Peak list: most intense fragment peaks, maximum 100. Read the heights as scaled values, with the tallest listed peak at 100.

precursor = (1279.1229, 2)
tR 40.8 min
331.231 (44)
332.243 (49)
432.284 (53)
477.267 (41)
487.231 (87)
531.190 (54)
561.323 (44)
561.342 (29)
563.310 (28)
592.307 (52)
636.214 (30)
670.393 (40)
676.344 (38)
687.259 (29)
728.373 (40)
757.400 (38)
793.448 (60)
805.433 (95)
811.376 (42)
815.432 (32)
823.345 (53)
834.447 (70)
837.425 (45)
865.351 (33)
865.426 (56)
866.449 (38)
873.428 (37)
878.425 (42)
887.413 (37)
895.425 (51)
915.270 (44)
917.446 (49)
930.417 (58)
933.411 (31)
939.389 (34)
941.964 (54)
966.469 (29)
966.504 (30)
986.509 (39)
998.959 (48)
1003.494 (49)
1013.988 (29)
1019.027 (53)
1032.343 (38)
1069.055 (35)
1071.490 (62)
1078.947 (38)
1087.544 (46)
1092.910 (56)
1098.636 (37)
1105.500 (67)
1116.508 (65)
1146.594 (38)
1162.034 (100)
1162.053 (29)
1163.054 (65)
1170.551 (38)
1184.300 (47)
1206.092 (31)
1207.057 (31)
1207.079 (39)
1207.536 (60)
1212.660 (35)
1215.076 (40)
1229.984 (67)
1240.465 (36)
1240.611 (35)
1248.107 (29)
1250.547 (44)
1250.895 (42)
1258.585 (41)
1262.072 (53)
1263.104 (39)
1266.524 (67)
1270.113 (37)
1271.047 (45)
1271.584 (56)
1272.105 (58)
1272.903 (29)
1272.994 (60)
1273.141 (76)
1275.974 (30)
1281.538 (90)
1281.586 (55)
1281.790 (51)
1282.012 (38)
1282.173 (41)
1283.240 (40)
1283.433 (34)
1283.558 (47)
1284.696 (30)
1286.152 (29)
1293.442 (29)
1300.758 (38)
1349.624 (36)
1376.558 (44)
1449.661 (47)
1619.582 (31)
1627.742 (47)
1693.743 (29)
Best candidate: TRDNQIHTLQSEMAQQDETIAK
Match probability: 90%
Competing matches: none in contention
Chemical formula: C104H173N33O40S | Mass error: +2.9 ppm | Bonds covered: 10 of 21 | Residues whose order the peaks leave open: T1-N4, Q5-I6, L9-M13, A14-Q16, A21-K22
Fragment ions:
331.231 y3
432.284 y4
487.231 b4
561.323 y5
676.344 y6
728.373 b6
837.425 a7
865.426 b7
966.469 b8
998.959 b17^2+
1003.494 y9
1105.500 b19-NH3^2+
1162.034 b20-NH3^2+
1170.551 b20^2+
1270.113 prec-H2O^2+

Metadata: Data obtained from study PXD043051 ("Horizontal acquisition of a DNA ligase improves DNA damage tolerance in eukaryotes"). Sample organism: Adineta vaga. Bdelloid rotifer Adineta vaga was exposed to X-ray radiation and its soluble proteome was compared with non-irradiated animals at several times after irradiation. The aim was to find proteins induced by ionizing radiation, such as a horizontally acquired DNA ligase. Conditions of this sample: material: whole animal soluble protein extract. Proteins were digested with trypsin. Mass spectrometer used: timsTOF Pro.